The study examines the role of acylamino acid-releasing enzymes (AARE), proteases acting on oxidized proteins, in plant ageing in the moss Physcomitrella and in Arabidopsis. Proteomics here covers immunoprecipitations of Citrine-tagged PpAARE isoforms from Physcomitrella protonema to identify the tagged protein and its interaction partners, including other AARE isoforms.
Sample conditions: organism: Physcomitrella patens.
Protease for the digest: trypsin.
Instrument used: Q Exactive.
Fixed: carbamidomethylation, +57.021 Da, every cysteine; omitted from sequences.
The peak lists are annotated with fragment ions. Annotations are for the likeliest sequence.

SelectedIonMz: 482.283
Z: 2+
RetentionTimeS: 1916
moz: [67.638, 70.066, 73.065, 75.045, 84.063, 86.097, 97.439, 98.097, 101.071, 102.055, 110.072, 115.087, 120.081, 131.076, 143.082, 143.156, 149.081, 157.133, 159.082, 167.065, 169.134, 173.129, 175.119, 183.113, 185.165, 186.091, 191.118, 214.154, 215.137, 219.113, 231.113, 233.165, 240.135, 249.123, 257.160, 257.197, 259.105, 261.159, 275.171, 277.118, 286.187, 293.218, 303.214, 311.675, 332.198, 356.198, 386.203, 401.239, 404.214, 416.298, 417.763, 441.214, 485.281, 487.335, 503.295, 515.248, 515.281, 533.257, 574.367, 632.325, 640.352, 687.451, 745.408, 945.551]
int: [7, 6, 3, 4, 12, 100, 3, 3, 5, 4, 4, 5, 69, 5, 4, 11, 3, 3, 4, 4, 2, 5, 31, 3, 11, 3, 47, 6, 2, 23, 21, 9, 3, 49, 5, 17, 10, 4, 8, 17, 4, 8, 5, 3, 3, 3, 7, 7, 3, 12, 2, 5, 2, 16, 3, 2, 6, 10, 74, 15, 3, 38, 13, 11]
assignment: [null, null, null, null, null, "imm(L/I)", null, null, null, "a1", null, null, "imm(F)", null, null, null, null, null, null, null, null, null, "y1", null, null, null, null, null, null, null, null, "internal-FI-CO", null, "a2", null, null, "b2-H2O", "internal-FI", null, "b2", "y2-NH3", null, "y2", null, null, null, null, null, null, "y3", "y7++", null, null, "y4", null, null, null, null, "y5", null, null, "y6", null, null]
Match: EFISALKR
Confidence: near certain, 99%
Mods: none
Elemental formula: C44H74N12O12
Backbone bonds with an ion: 7 of 7
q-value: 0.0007
Protein match: Large ribosomal subunit protein uL4c (LOC112285614, A0A2K1K8A5)
Position in protein: 202-209
Order taken from the database: none
Apparently also in the isolation window: AFLVEEQK (2+, m/z 482.26): b2 219.113, y2 275.171, b3 332.198, y3 404.214, y4 533.257, y5 632.325, y6 745.408